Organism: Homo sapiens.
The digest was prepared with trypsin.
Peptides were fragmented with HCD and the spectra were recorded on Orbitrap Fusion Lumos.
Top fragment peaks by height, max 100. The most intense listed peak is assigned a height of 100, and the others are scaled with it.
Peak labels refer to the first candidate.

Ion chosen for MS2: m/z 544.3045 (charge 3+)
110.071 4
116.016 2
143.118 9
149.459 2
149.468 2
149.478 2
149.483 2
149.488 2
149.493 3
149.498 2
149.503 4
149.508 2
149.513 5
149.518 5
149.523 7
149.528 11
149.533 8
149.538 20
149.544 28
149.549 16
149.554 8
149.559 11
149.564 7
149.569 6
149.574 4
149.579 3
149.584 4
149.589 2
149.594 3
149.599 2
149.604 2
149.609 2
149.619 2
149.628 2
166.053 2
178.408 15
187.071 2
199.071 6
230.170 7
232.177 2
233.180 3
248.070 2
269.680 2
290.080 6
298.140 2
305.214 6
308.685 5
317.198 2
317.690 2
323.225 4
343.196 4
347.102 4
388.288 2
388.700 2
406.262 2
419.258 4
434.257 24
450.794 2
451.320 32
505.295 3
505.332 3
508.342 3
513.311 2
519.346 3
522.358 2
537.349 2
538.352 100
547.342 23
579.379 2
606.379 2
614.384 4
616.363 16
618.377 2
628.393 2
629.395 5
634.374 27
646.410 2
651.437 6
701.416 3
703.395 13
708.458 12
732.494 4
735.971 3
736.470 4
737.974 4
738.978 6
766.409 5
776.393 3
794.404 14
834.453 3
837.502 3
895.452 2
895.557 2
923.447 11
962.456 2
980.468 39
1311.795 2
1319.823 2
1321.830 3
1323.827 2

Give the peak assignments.
187.071 = int(EG) | 248.070 = int(SC[Carbamidomethyl]) | 269.680 = y2++ | 290.080 = int(C[Carbamidomethyl]E) | 305.214 = intact tag | 347.102 = int(C[Carbamidomethyl]EG) | 406.262 = a1 | 419.258 = y5++ | 434.257 = b1 | 451.320 = y1 | 519.346 = a2 | 538.352 = y2 | 547.342 = b2 | 606.379 = a3 | 616.363 = b3-H2O | 634.374 = b3 | 651.437 = y3 | 708.458 = y4 | 766.409 = a4 | 776.393 = b4-H2O | 794.404 = b4 | 837.502 = y5 | 895.452 = a5 | 923.447 = b5 | 962.456 = b6-H2O | 980.468 = b6

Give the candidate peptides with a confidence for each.
* [TMTpro]-ELSC[Carbamidomethyl]EGISK[TMTpro] [99%]

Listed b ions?
b1, b2, b3, b4, b5 and b6.

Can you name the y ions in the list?
y1, y2, y3, y4 and y5.

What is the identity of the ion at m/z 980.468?
m/z 980.468, ion b6, the first 6 residues (ELSCEG), charge 1+.